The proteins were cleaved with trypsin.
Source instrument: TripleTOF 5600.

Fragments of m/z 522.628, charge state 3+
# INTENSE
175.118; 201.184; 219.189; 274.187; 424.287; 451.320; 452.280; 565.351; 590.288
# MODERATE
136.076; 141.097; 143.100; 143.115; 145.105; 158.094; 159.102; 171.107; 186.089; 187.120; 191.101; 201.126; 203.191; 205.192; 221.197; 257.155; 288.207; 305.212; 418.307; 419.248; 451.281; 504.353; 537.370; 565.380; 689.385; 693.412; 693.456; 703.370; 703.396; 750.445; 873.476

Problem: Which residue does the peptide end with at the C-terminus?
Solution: R, arginine.

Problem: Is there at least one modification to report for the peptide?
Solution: Reportable modification: yes; an iTRAQ 8-plex tag on the N-terminus.

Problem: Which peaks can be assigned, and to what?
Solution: 158.094 y1-NH3, 175.118 y1, 274.187 y2, 305.212 whole tag, 424.287 a1, 452.280 b1, 537.370 a2, 590.288 y5, 703.370 y6, 750.445 b4, 873.476 y8

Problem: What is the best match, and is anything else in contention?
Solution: (itraq8)-FLQGLLSNDVR
Certainty: 99%
Other possibilities: none

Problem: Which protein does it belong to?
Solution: CAF17 C-terminal domain-containing protein (Ahy_B05g079077, A0A444Z8X5), residues 60 to 70.

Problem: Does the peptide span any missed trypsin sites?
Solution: Zero missed sites.